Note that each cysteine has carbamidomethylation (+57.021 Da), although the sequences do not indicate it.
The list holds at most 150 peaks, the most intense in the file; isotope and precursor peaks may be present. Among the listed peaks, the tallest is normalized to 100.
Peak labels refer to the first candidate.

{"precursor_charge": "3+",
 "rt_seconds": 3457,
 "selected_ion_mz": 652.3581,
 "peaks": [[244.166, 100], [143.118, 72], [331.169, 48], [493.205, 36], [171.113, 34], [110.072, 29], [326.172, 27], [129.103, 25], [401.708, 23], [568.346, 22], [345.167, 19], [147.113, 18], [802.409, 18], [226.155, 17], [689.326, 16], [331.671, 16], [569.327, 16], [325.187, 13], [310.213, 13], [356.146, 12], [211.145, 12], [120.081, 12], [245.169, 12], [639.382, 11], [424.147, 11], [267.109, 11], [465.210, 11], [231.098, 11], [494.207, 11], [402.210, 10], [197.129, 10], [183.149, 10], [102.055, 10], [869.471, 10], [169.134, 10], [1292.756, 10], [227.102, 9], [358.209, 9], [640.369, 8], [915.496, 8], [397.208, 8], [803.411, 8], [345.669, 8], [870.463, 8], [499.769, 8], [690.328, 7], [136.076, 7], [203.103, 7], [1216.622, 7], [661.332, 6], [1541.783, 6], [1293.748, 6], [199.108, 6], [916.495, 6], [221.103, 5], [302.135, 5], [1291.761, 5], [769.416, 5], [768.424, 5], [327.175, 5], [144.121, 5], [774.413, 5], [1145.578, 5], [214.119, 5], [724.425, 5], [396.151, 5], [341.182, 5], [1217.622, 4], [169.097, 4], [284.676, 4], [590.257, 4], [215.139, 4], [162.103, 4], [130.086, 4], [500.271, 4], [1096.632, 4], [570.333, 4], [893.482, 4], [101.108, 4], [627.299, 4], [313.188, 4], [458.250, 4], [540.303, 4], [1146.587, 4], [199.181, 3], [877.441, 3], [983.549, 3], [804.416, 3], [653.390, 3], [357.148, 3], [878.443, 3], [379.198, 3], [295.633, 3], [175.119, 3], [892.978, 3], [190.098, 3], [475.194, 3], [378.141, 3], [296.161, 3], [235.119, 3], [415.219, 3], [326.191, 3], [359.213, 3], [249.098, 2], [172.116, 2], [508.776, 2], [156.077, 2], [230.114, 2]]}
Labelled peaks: none
Match: no peptide assigned

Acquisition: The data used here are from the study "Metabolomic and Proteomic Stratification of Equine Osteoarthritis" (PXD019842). Source species: Equus caballus. The sample: material: synovial fluid; extract: ProteoMiner depleted. The protease used was trypsin. Data acquired on Q Exactive.